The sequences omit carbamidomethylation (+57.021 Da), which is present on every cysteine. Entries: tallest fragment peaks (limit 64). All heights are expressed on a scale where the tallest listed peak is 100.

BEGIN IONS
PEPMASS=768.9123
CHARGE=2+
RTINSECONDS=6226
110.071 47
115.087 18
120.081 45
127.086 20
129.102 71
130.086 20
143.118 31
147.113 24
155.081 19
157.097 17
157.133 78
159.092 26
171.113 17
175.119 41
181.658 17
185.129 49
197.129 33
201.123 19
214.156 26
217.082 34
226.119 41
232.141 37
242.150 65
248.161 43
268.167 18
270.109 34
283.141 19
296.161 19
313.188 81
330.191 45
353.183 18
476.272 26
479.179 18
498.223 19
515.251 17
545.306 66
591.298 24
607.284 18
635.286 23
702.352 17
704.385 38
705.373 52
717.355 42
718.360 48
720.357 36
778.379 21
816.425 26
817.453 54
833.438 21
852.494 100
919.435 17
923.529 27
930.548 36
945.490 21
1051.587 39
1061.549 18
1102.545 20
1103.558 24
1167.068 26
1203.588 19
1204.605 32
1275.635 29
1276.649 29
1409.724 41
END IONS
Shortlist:
- TDFDKLILDVETK - 0.99
Modifications: none; Chemical formula: C69H113N15O24; Explained intensity: 27%; Bonds covered: 9 of 12; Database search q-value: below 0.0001; Source protein: DNA-directed RNA polymerase subunit alpha (rpoA, P9WGZ1); Location: 187-199; Measured neutral mass: 1535.810 Da
Fragment ions: 120.081 -> Imm-F, 129.102 -> y1-H2O, 130.086 -> y1-NH3, 147.113 -> y1, 217.082 -> b2, 248.161 -> y2, 476.272 -> y4, 479.179 -> b4, 591.298 -> y5, 607.284 -> b5, 702.352 -> b6-H2O, 704.385 -> y6, 720.357 -> b6, 816.425 -> b7-NH3, 817.453 -> y7, 833.438 -> b7, 930.548 -> y8, 1061.549 -> b9
Further peaks fit a co-eluting peptide: AIQLAGLAPGDIDHVNAHATGTQVGDLAEGR, charge 4, m/z 767.64; its peaks: 175.119 -> y1, 185.129 -> b2, 232.141 -> y2, 313.188 -> b3, 545.306 -> y5, 717.355 -> y7, 1102.545 -> y11

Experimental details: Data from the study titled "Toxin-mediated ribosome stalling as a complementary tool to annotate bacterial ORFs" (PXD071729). organism=Mycobacterium tuberculosis H37Rv. The digesting enzyme was trypsin. These spectra were measured on Orbitrap Eclipse.